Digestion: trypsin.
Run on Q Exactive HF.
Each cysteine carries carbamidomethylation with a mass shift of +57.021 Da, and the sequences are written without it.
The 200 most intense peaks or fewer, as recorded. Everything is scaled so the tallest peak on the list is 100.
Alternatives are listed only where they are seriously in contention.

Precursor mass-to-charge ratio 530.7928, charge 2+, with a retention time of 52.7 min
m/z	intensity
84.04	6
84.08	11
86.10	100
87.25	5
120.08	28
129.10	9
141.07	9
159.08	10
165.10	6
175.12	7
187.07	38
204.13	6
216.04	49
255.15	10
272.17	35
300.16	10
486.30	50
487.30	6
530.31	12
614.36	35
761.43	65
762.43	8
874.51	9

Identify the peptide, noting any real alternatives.
#1 GEIFQTIPR, probability 0.99

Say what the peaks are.
86.10: L/I immonium
761.43: y6
486.30: y4
187.07: b2
272.17: y2
614.36: y5
120.08: F immonium
255.15: y2-NH3
300.16: b3
159.08: a2
874.51: y7
762.43: y6 iso1
175.12: y1
84.04: E-H2O immonium

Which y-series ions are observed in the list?
y1, y2, y4, y5, y6 and y7.

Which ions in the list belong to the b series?
b2 and b3.